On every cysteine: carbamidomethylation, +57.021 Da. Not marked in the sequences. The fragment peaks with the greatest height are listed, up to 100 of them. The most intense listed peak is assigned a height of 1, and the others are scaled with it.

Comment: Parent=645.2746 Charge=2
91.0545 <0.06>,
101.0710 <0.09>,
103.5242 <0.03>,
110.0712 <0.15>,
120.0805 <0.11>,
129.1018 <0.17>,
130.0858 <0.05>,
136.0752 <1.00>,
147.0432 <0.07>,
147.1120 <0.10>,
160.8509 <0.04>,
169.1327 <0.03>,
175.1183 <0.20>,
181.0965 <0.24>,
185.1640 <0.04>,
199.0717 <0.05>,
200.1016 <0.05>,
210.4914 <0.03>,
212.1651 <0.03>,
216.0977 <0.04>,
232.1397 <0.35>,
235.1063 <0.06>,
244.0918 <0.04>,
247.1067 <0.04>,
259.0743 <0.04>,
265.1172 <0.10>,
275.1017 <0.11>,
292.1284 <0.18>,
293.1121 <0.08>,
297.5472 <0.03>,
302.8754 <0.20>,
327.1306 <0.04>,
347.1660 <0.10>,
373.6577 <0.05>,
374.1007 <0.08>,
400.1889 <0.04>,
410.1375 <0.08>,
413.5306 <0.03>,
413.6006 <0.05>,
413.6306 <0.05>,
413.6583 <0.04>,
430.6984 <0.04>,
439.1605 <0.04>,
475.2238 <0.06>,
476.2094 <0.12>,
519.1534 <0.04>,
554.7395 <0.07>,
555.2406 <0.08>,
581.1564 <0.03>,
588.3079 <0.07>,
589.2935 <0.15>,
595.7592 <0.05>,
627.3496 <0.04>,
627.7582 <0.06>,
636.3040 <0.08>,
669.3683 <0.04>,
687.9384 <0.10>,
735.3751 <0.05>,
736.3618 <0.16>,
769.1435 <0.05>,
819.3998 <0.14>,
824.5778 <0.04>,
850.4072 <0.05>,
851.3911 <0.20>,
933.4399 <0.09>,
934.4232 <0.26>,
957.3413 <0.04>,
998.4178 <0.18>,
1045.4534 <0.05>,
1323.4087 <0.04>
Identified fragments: Y immonium = 136.0752; y2 = 232.1397; y8-CH4SO = 934.4232; y1 = 175.1183; y7 = 851.3911; b2 = 292.1284; y8 = 998.4178; y6 = 736.3618; y5 = 589.2935; y4 = 476.2094; F immonium = 120.0805; b2-NH3 = 275.1017; y3 = 347.1660; Q immonium = 101.0710; y9-H2O 2+ isotope = 555.2406; internal M[Oxidation]DF = 410.1375; y9-H2O 2+ = 554.7395; b3 = 439.1605
Assignment: YQM[Oxidation]DFLQ[Deamidated]DGR
Estimated probability: 95%
Modified residues: oxidation on M3 and deamidation on Q7
Monoisotopic mass: 1288.5394 Da
Precursor mass error: -3.7 ppm
Matched intensity: 51%
Backbone bonds with an ion: 8 of 9
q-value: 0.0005
Neutral mass: 1288.535 Da
Order taken from the database: Y1-Q2

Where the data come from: The origin of the sample is Mus musculus. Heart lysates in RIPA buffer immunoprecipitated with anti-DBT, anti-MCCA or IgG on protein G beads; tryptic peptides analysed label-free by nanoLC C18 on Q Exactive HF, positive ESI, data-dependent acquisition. Sample details: treatment: anti-MCCA antibody pull-down. Enzymatic digestion was performed using trypsin. Note that fragmentation was by HCD.